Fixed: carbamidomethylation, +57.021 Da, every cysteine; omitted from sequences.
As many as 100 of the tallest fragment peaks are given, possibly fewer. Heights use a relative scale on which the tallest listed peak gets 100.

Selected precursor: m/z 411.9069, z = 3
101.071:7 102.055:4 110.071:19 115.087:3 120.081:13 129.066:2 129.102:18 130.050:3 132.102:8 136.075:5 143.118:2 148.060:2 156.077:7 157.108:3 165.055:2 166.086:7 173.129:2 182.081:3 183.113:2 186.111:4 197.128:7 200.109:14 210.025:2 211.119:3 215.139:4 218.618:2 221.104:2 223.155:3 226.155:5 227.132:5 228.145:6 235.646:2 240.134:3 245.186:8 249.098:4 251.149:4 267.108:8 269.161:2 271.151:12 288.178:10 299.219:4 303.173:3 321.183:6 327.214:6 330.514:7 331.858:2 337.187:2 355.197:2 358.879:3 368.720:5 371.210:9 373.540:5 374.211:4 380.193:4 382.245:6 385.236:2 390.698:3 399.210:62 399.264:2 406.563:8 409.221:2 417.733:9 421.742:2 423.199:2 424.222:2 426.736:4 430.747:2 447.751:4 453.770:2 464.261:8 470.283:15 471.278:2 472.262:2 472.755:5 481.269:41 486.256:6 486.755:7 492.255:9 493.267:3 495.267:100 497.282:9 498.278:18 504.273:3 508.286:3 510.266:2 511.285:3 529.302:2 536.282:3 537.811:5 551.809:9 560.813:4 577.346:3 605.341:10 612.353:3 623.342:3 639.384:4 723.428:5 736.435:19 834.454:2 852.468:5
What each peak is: 101.071 (imm. Q) | 102.055 (imm. E) | 110.071 (imm. H) | 132.102 (y1+) | 197.128 (int VP) | 200.109 (b3++) | 223.155 (int HL-CO) | 226.155 (int PK) | 245.186 (y2+) | 249.098 (int EH-H2O) | 251.149 (int HL) | 267.108 (int EH) | 271.151 (b2+) | 337.187 (int PKE-H2O) | 355.197 (int PKE) | 368.720 (y6++) | 371.210 (a3+) | 380.193 (int EHL) | 382.245 (y3+) | 399.210 (b3+) | 417.733 (b7-H2O++) | 426.736 (b7++) | 470.283 (a4+) | 486.755 (b8-NH3++) | 492.255 (int PKEH) | 495.267 (b8++) | 498.278 (b4+) | 508.286 (int KEHL) | 511.285 (y4+) | 551.809 (b9++) | 605.341 (int PKEHL) | 639.384 (y5+) | 723.428 (b6+) | 736.435 (y6+) | 834.454 (b7-H2O+) | 852.468 (b7+)
Sequence: RNQVPKEHLL [0.99]
Theoretical neutral mass: 1232.6990 Da
Matched intensity: 59%
Cleavages seen: 8 of 9
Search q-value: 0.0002
Taxon: Homo sapiens

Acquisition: Sample origin: Homo sapiens. The peptides come from proteins digested with chymotrypsin. Data were collected with HCD fragmentation on Q Exactive Plus.